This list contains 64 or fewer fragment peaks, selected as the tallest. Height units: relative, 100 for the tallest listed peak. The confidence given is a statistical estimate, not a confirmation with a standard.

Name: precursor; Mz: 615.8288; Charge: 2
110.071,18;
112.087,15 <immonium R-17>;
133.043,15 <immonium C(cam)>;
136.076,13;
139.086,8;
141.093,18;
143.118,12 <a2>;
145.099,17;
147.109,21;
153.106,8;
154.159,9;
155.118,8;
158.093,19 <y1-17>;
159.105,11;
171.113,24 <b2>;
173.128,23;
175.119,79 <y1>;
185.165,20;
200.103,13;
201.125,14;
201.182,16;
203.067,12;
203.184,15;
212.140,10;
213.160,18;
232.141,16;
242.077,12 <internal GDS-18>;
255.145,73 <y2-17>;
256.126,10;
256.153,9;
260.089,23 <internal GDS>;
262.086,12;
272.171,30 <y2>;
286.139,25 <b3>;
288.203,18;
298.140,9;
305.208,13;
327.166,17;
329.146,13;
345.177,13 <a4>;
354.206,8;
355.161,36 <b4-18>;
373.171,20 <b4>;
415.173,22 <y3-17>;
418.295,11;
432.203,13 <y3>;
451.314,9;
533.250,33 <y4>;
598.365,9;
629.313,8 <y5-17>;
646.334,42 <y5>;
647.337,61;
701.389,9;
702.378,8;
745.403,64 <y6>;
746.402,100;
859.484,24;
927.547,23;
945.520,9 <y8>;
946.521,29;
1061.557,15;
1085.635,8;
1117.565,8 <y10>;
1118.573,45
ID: IGDSIVLTC(+57.02)PR (confidence 0.99)
Modifications: carbamidomethylation on C9
Elemental formula: C52H91N15O17S
Theoretical neutral mass: 1229.6438 Da
Error: -0.6 ppm
Explained intensity: 44%
Bond coverage: 10 of 10
Residues the ladder does not order: none

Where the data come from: This one is from Capra hircus. Experimental condition: strain: Anhui white goat; material: ovary; itraq mix: prepubertal and pubertal ovaries. Proteins were subjected to digestion with trypsin. These spectra were measured on Q Exactive HF.